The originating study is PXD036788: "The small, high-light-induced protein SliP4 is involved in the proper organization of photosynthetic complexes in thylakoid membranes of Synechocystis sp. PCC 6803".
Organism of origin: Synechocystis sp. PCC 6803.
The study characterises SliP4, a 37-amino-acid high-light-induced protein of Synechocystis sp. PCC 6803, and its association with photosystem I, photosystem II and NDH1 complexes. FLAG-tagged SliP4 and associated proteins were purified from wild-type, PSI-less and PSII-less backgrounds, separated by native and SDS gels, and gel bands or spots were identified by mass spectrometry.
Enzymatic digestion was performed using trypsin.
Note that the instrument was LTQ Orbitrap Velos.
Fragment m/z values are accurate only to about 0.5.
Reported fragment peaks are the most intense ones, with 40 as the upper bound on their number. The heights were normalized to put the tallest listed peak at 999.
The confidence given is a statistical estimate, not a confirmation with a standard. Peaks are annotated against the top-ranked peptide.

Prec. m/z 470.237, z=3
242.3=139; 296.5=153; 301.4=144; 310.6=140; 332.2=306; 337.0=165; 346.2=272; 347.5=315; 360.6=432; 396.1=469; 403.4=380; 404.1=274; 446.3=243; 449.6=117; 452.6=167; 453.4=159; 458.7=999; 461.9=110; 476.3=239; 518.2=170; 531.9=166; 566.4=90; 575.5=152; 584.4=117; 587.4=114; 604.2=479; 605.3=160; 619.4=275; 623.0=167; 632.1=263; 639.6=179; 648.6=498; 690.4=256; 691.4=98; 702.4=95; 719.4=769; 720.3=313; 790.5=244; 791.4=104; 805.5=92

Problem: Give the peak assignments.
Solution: y3 at 347.5, y4 at 476.3, y5 at 604.2, y6 at 719.4, y6 2+ at 360.6, y7 at 790.5, y7 2+ at 396.1, y8 2+ at 446.3, y10 2+ at 584.4, y11 2+ at 648.6, b2 at 242.3, b4 at 518.2, b5 at 619.4, b6 at 690.4, b7 at 805.5, b7 2+ at 403.4, b9 2+ at 531.9, b11 2+ at 632.1, y5-NH3 at 587.4, b6-H2O 2+ at 337.0, b11-H2O 2+ at 623.0, y5 13C at 605.3, b6 13C at 691.4, y6 13C at 720.3, y7 13C at 791.4

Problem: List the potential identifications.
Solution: IKEFTADQEAEK
Probability: 99%